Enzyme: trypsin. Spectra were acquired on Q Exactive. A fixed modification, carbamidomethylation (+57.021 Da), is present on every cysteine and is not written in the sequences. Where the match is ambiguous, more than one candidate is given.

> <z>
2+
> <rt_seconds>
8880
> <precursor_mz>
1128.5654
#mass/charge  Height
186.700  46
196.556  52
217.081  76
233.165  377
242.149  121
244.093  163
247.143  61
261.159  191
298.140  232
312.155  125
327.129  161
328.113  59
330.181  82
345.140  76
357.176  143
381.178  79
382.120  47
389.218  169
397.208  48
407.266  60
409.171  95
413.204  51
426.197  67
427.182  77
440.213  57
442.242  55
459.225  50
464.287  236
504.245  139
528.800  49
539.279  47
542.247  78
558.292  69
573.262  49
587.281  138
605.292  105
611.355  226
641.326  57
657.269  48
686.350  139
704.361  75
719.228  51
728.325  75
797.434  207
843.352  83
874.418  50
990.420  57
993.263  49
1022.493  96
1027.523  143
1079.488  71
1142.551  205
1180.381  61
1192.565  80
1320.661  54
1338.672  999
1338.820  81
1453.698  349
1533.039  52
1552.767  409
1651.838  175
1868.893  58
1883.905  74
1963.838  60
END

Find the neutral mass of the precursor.
Evaluating 2 × (m/z − 1.00728) gives 2255.116 Da.

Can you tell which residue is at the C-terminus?
K, lysine.

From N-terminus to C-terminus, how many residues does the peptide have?
Residue count: 19.

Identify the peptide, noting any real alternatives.
FLQDTVVDPVDTEWFGFLK 99%

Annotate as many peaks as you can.
407.27  y3
464.29  y4
611.36  y5
797.43  y6
1027.52  y8
1142.55  y9
1338.67  y11
1453.70  y12
1552.77  y13
1651.84  y14
261.16  b2
389.22  b3
504.25  b4
605.29  b5
704.36  b6
1320.66  y11-H2O
587.28  b5-H2O
686.35  b6-H2O
233.17  a2
217.08  int DT
242.15  int LQ
244.09  int QD
312.16  int VDP
327.13  int QDT-H2O
345.14  int QDT
357.18  int LQD
413.20  int PVDT
427.18  int DPVD
542.25  int PVDTE
728.33  int PVDTEW